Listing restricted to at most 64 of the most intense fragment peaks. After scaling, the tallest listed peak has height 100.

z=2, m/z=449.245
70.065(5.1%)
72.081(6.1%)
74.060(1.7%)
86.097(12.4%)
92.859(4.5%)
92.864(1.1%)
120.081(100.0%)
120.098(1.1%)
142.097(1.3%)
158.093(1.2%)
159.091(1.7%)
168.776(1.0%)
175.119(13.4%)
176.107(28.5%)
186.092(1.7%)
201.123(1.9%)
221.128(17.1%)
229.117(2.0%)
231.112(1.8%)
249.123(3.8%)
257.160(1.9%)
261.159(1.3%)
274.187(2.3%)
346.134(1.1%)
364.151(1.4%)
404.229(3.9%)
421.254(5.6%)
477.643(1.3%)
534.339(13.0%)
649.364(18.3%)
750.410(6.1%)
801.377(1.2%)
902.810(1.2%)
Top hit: FTDIFVR
Chance of being right: 99%
PTMs: none | Monoisotopic mass: 896.4756 Da | Bonds covered: 6 of 6
Ion assignments: [(120.081, "imm F"), (649.364, "y5"), (221.128, "a2"), (175.119, "y1"), (534.339, "y4"), (86.097, "imm L/I"), (750.410, "y6"), (72.081, "imm V"), (421.254, "y3"), (404.229, "y3-NH3"), (249.123, "b2"), (274.187, "y2"), (229.117, "int DI"), (257.160, "y2-NH3"), (201.123, "int DI-CO"), (231.112, "b2-H2O"), (74.060, "imm T"), (364.151, "b3"), (261.159, "int IF"), (158.093, "y1-NH3"), (346.134, "b3-H2O")]

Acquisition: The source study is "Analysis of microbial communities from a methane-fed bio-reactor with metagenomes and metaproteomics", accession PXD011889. Sample conditions: organism: bioreactor microbial community (Methylocystis, Pseudoxanthomonas, Meiothermus); treatment: methane with selenate as electron acceptor. Enzyme used for proteolysis: trypsin. Instrument = Q Exactive Plus; fragmentation = HCD.